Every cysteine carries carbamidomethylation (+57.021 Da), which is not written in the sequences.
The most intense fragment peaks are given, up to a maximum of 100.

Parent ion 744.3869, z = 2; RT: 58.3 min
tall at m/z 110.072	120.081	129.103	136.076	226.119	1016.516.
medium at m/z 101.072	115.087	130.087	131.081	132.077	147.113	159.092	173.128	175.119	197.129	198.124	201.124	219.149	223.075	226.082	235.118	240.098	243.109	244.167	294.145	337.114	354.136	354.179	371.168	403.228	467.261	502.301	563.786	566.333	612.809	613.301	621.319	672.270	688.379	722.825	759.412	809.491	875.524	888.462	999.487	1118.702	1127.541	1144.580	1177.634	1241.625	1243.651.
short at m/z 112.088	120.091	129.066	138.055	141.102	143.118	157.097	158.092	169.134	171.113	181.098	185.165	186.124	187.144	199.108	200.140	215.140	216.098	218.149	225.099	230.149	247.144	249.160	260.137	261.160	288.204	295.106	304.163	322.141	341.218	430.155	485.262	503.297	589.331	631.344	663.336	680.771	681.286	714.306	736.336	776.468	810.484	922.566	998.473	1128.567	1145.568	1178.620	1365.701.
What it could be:
1) FVPQQEAWVVER: very strong
PTMs: none | Chemical formula: C69H102N18O19 | Theoretical neutral mass: 1486.7569 Da | Error: +1.6 ppm | Share of listed intensity explained: 36% | Measured neutral mass: 1486.759 Da | Order not fixed by the main ion series: F1-V2
Matched peaks: 101.072 is immonium Q | 112.088 is immonium R-NH3 | 120.081 is immonium F | 158.092 is y1-NH3 | 159.092 is immonium W | 175.119 is y1 | 219.149 is a2 | 247.144 is b2 | 304.163 is y2 | 354.179 is internal PQQ | 403.228 is y3 | 502.301 is y4 | 563.786 is y9-H2O++ | 612.809 is y10-NH3++ | 621.319 is y10++ | 688.379 is y5 | 759.412 is y6 | 888.462 is y7 | 999.487 is y8-NH3 | 1016.516 is y8 | 1127.541 is y9-NH3 | 1144.580 is y9 | 1241.625 is y10

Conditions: The sample originates from Homo sapiens. Conditions of this sample: material: liver tissue; method: LC-MS/MS, Q Exactive HF. Ions fragmented via HCD.